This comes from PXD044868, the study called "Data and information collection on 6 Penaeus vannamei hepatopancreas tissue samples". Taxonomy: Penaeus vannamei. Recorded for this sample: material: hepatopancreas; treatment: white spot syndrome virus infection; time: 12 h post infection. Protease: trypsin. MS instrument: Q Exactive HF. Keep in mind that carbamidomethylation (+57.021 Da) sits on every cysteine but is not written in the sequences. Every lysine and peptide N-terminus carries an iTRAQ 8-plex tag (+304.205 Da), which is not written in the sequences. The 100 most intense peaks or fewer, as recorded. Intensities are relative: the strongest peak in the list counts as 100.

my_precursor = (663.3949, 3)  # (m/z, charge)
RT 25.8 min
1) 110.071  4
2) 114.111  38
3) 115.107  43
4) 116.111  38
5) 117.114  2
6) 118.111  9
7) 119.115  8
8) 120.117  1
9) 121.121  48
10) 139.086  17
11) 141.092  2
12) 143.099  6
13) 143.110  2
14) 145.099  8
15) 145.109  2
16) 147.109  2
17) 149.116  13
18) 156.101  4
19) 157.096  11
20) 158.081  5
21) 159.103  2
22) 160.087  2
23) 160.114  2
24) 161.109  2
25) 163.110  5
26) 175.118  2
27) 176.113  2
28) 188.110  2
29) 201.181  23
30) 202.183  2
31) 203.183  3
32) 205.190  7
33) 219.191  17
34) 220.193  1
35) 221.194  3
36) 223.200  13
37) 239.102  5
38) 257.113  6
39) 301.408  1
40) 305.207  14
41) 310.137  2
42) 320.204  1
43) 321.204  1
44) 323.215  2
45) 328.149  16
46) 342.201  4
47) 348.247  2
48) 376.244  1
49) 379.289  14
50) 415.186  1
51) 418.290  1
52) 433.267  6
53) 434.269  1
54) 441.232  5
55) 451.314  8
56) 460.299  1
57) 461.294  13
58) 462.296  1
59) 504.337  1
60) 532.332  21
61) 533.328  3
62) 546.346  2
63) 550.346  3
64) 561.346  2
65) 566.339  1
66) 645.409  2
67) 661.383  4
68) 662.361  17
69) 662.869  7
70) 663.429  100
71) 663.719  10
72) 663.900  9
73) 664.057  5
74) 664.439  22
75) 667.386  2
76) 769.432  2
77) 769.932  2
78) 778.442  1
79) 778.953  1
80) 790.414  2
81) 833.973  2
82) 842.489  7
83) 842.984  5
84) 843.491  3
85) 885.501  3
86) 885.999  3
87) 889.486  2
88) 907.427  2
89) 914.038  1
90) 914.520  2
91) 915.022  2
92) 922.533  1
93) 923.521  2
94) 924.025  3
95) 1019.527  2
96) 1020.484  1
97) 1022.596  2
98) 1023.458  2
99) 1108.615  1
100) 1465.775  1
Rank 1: QIDEVKTDK - highly likely, 90%
Mods: only the fixed ones; Elemental formula: C66[13C]21H150N21[15N]3O27; Calculated monoisotopic mass: 1987.1718 Da; Cleavages seen: 8 of 8; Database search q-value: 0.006; Source protein: Dolichyl-diphosphooligosaccharide--protein glycosyltransferase subunit STT3A (C7M84_023176, A0A3R7QMB5); Species: Penaeus vannamei; Neutral mass: 1987.163 Da; Order taken from the database: none
Identified fragments: 114.111 = reporter ion; 115.107 = reporter ion; 116.111 = reporter ion; 117.114 = reporter ion; 118.111 = reporter ion; 119.115 = reporter ion; 120.117 = reporter ion; 121.121 = reporter ion; 433.267 = b1+; 434.269 = b1+ isotope; 451.314 = y1+; 546.346 = b2+; 550.346 = y4++; 566.339 = y2+; 661.383 = b3+; 667.386 = y3+; 769.432 = b8++; 769.932 = b8++ isotope; 790.414 = b4+; 889.486 = b5+